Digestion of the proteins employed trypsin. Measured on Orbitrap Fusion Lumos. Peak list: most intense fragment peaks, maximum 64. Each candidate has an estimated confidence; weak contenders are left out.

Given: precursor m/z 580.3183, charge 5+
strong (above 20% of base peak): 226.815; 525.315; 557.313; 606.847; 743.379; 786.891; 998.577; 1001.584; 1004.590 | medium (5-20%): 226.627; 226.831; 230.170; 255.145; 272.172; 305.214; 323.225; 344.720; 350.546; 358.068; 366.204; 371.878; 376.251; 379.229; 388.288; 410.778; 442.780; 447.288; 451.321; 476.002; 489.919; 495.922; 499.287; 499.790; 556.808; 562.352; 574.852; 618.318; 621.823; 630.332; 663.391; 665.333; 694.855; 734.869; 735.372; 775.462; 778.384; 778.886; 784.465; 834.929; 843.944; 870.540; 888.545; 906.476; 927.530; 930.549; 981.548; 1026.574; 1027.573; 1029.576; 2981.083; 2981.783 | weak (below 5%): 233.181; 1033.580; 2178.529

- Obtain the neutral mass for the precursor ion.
  2896.555 Da, from (m/z − 1.00728) × 5.

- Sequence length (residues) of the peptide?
  Residue count: 19.

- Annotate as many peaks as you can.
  {"305.214": "cleaved tag", "442.780": "b2^2", "495.922": "y12^3", "499.287": "y8^2", "557.313": "b4^2", "606.847": "b5^2", "621.823": "y10-17^2", "630.332": "y10^2", "663.391": "b6^2", "694.855": "y11^2", "734.869": "y12-17^2", "735.372": "y12-17^2 isotope", "743.379": "y12^2", "778.384": "y13-17^2", "778.886": "y13-17^2 isotope", "786.891": "y13^2", "834.929": "y14-17^2"}

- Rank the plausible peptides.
  (+304.21)-M(+15.99)K(+304.21)NDVISPEFDENGRPLRR
Conf.: 0.99

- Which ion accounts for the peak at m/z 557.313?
  The signal at m/z 557.313 is annotated b4^2: the first 4 residues (MKND), charge 2+.

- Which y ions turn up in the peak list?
  y8, y10, y11, y12 and y13.